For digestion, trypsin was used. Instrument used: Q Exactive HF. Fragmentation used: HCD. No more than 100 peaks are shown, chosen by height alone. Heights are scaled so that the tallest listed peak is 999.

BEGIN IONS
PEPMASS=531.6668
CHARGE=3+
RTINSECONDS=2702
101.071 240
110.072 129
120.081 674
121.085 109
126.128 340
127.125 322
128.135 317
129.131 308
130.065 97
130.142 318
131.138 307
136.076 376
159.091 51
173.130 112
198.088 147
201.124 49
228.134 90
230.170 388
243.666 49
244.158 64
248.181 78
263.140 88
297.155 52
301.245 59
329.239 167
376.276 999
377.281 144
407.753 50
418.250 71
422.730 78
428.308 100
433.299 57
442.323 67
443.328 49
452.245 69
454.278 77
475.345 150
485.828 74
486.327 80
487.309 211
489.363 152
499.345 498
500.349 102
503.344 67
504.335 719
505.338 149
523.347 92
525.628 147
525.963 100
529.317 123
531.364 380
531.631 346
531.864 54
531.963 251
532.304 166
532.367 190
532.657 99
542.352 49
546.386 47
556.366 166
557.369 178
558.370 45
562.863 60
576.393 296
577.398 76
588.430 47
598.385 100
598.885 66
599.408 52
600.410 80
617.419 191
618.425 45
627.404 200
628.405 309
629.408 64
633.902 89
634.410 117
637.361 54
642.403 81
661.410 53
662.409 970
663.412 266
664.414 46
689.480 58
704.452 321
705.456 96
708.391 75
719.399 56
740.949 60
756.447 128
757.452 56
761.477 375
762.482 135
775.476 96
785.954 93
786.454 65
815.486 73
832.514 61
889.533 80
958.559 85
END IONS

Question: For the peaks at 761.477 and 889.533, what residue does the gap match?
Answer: That is a gap of 128.056, so it matches glutamine (Q) (residue mass 128.059).

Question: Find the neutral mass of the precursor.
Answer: 1591.979 Da, where the mass equals 3 times (m/z − 1.00728).

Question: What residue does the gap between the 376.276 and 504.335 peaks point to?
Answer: The residue mass of glutamine (Q) is 128.059, which matches the gap of 128.059.

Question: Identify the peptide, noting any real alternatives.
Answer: [TMT6plex]-VVAYVQSLQK[TMT6plex]
Confidence: confident

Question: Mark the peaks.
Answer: 101.071 is imm. Q, 126.128 is reporter, 127.125 is reporter, 128.135 is reporter, 129.131 is reporter, 130.142 is reporter, 131.138 is reporter, 136.076 is imm. Y, 173.130 is int(SL-CO), 201.124 is int(SL), 228.134 is int(VQ), 230.170 is tag ion, 244.158 is y2-NH3^2+, 263.140 is int(YV), 301.245 is a1, 329.239 is b1, 376.276 is y1, 377.281 is y1 13C, 407.753 is y5-H2O^2+, 428.308 is b2, 486.327 is y2-H2O, 487.309 is y2-NH3, 499.345 is b3, 500.349 is b3 13C, 504.335 is y2, 505.338 is y2 13C, 599.408 is y3-H2O, 617.419 is y3, 618.425 is y3 13C, 634.410 is a4, 662.409 is b4, 663.412 is b4 13C, 664.414 is b4 13C2, 704.452 is y4, 705.456 is y4 13C, 761.477 is b5, 762.482 is b5 13C, 815.486 is y5-NH3, 832.514 is y5, 889.533 is b6, 958.559 is b7-H2O